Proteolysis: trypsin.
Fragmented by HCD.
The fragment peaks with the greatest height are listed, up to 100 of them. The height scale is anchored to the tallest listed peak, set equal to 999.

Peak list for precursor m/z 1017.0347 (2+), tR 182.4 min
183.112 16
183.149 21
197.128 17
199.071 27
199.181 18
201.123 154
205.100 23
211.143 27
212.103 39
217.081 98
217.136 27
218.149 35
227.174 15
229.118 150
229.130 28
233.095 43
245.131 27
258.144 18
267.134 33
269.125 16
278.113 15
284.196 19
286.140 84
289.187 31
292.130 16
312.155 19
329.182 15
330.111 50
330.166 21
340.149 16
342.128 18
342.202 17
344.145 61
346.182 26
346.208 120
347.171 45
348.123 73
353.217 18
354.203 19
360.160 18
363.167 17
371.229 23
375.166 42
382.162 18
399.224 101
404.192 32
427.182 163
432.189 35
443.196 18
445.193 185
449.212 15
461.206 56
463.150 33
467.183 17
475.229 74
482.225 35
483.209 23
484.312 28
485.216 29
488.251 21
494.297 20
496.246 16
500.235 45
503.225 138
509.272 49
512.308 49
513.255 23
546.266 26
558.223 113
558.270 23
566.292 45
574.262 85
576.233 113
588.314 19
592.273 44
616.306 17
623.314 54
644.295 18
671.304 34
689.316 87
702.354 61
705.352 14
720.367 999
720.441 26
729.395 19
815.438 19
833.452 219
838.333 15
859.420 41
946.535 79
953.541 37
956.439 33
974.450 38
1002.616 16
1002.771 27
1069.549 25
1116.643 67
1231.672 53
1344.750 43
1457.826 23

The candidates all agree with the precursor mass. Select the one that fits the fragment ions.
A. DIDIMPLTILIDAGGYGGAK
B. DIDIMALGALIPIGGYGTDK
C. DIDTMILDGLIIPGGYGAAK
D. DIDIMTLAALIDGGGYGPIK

Answer: C

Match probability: 99%
Fragment ions:
218.149 → y_2
289.187 → y_3
346.208 → y_4
509.272 → y_5
566.292 → y_6
623.314 → y_7
720.367 → y_8
833.452 → y_9
946.535 → y_10
1116.643 → y_12
1231.672 → y_13
1344.750 → y_14
1457.826 → y_15
229.118 → b_2
344.145 → b_3
445.193 → b_4
576.233 → b_5
689.316 → b_6
974.450 → b_9
329.182 → y_4-NH3
427.182 → b_4-H2O
558.223 → b_5-H2O
671.304 → b_6-H2O
956.439 → b_9-H2O
201.123 → a_2
183.149 → int. IP-CO
199.071 → int. DT-H2O
199.181 → int. IL-CO
205.100 → int. TM-CO
211.143 → int. IP
212.103 → int. PGG
217.081 → int. DT
217.136 → int. MI-CO
227.174 → int. IL
233.095 → int. TM
245.131 → int. MI
278.113 → int. GGY
284.196 → int. GLI
286.140 → int. LDG
292.130 → int. YGA
312.155 → int. IDT-H2O
330.111 → int. DTM-H2O
330.166 → int. IDT
342.202 → int. ILD
346.182 → int. TMI
348.123 → int. DTM
363.167 → int. YGAA
375.166 → int. PGGY
399.224 → int. ILDG
432.189 → int. PGGYG
461.206 → int. IDTM
503.225 → int. PGGYGA